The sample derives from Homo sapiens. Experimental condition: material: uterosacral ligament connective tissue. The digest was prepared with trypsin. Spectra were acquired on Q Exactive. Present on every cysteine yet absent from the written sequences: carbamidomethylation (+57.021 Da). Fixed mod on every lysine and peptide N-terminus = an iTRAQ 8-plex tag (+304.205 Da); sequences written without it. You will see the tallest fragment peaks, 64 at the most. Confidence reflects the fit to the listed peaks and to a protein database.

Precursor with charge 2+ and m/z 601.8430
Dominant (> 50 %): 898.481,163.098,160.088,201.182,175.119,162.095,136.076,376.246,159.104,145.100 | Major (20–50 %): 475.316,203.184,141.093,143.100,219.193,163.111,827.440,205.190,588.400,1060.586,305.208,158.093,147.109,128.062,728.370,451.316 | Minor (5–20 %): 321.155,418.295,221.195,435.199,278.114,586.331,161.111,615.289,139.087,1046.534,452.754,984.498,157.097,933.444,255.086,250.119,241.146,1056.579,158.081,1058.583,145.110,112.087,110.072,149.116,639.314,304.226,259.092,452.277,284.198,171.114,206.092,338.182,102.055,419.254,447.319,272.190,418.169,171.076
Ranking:
* AVLYNYR (prob. 0.99)
Explained intensity: 26% | Source protein: Complement C3 (C3, P01024) | Location: 849-855 | Organism: Homo sapiens | Observed mass: 1201.671 Da
Annotation:
m/z 112.087: imm R-NH3
m/z 136.076: imm Y
m/z 158.093: y1-NH3
m/z 175.119: y1
m/z 321.155: y2-NH3
m/z 338.182: y2
m/z 376.246: b1
m/z 435.199: y3-NH3
m/z 447.319: a2
m/z 475.316: b2
m/z 588.400: b3
m/z 615.289: y4
m/z 728.370: y5
m/z 827.440: y6